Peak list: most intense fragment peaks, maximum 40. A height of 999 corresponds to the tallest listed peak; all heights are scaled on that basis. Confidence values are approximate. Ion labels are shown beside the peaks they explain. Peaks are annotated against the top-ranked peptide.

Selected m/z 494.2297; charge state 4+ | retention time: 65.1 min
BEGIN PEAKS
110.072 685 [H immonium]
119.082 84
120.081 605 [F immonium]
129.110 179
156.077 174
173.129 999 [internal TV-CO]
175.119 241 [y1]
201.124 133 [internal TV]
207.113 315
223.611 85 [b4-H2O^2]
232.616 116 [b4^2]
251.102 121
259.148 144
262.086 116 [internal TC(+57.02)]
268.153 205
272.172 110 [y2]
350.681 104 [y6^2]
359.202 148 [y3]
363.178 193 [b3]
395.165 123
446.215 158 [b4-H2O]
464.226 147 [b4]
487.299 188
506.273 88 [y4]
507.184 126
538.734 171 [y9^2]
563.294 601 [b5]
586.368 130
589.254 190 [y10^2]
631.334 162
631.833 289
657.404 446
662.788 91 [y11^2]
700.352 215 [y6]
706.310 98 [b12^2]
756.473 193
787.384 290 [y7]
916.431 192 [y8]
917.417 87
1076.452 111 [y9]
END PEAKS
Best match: PQHTVSFTC(+57.02)ESHGFSPR
Conf.: 0.99
Elemental formula: C85H124N26O27S | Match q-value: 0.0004 | Precursor neutral mass: 1972.890 Da | Termini: one end was not made by the enzyme | Order not shown by the fragments: P1-H3

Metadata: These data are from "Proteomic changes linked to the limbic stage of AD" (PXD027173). The sample was taken from Homo sapiens. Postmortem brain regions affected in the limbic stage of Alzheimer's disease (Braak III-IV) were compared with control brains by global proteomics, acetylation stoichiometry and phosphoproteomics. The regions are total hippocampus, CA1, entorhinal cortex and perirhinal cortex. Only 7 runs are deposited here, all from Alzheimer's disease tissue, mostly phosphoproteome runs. Sample conditions: material: brain tissue, entorhinal cortex; clinical group: Alzheimer's disease (Braak stage III-IV); extract: NAS-d3 chemical acetylation, unenriched peptides (global proteome and acetylome). Digestion protease: trypsin. Fragment spectra were generated by HCD and measured on Q Exactive HF.